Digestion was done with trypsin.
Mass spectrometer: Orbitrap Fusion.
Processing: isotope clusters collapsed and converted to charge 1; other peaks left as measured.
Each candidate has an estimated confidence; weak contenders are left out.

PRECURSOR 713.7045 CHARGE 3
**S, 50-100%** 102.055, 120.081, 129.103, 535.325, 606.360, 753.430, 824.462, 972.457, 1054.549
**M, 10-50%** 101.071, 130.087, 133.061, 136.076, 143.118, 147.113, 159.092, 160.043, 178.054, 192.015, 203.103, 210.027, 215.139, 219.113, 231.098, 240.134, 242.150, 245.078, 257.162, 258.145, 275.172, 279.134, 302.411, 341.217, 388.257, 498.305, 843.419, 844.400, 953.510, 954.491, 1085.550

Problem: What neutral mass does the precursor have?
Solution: 2138.092 Da. Working: subtract the proton mass 1.00728 from the m/z, then multiply by 3.

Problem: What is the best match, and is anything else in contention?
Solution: KQQLTDEELTEAFAFLQK (secure, 99%)

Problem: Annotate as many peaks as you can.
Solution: {"147.113": "y1", "275.172": "y2", "388.257": "y3", "535.325": "y4", "606.360": "y5", "753.430": "y6", "824.462": "y7", "953.510": "y8", "1054.549": "y9", "257.162": "b2", "498.305": "b4", "843.419": "b7", "972.457": "b8", "1085.550": "b9", "129.103": "y1-H2O", "130.087": "y1-NH3", "258.145": "y2-NH3", "240.134": "b2-NH3", "203.103": "internal-TE-CO", "215.139": "internal-LT", "219.113": "internal-AF", "231.098": "internal-TE", "242.150": "internal-QL", "245.078": "internal-DE", "101.071": "imm(Q)", "102.055": "imm(E)", "120.081": "imm(F)"}

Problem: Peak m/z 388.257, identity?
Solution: The peak at m/z 388.257 is the ion y3, which here means the last 3 residues (LQK), charge 1+.

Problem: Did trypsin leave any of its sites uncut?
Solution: Yes; the enzyme missed 1, after K1.